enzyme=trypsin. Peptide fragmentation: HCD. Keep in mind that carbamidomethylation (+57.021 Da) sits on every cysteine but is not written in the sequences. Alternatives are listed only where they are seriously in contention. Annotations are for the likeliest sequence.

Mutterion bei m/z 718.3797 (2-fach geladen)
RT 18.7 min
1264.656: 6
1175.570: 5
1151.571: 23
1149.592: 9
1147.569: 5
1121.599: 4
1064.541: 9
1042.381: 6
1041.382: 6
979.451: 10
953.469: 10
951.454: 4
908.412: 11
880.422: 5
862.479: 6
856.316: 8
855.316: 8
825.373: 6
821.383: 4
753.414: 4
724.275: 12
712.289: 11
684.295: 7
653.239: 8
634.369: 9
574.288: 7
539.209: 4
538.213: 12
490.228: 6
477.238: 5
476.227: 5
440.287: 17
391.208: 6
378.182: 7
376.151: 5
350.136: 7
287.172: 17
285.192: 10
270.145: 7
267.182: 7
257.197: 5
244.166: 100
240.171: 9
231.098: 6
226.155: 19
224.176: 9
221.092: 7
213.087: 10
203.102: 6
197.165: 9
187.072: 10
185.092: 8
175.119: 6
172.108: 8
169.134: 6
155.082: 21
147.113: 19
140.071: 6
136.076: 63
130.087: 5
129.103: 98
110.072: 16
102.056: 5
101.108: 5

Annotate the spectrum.
  101.108 immonium K
  110.072 immonium H
  129.103 y1-H2O
  130.087 y1-NH3
  147.113 y1
  172.108 b1
  226.155 y2-H2O
  244.166 y2
  257.197 a2
  267.182 b2-H2O
  285.192 b2
  391.208 GHPV internal
  440.287 y4
  490.228 b9-NH3 2+
  574.288 b5
  634.369 y6
  862.479 y8
  979.451 b9-NH3
  1064.541 y10
  1151.571 y11
  1175.570 b11-NH3
  1264.656 y12

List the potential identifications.
1. (+43.01)-KISSDLDGHPVPK 99%

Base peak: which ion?
m/z 244.166 represents y2, namely the last 2 residues (PK), charge 1+.

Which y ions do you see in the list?
y1, y2, y4, y6, y8, y10, y11 and y12.